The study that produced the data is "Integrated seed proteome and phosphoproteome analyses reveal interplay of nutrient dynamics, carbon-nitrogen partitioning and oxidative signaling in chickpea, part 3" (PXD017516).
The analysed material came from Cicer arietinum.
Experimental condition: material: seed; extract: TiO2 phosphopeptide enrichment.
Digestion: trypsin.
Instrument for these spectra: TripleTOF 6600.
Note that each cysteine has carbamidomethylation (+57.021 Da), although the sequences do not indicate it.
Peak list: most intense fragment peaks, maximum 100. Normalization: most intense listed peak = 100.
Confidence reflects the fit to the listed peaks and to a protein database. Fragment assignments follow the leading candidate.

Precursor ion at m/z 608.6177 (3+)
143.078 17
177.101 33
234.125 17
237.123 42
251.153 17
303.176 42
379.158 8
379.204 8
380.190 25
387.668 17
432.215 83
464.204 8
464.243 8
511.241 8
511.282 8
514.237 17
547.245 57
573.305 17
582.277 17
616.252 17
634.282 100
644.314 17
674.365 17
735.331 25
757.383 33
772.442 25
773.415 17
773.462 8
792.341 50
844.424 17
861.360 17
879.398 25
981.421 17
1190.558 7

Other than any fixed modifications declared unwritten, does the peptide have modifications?
Modifications to report: none.

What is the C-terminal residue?
Arginine [R].

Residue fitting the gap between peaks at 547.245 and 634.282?
Observed difference: 87.037. Matching residue: serine (S). Residue mass: 87.032.

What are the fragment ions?
y5: 634.282
y3: 432.215
y4: 547.245
y7: 792.341
a2: 237.123
y2: 303.176
b6: 757.383
internal-IHE: 380.190
y6: 735.331
y8: 879.398
y7-H2O^2: 387.668
b5: 644.314
b7: 844.424
y8-H2O: 861.360
b6^2: 379.204
b11: 1190.558

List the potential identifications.
TYIHELSTSGTSDEQR - firm, 99%

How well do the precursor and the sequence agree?
That is an error of -1.1 ppm, since the calculated m/z is 608.6184.

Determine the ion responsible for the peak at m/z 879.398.
Peak m/z 879.398 -> y8: the last 8 residues (SGTSDEQR), charge 1+.

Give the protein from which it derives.
Selenoprotein O (LOC101496865, A0A1S2Y0I6), residues 539 to 554.